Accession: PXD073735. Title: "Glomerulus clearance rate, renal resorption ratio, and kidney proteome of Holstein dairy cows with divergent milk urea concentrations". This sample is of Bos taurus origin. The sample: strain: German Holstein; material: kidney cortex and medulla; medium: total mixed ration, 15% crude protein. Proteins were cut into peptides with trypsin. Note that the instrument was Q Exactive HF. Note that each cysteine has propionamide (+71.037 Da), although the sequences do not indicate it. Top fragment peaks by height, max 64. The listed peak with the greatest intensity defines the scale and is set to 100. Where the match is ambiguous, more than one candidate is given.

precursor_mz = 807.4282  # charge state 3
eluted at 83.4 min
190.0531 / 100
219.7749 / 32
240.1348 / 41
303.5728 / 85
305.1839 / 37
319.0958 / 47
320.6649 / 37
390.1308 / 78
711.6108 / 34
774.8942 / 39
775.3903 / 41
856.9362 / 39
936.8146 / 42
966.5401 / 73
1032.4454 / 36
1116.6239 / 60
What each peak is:
966.5401	y16++
190.0531	b1+ +[Acetyl]-M[Oxidation]
319.0958	b2+ +E
390.1308	b3+ +A
Interpretation: [Acetyl]-M[Oxidation]EAVLNELVSVEDLLKFERK [0.60]
Measured neutral mass: 2419.263 Da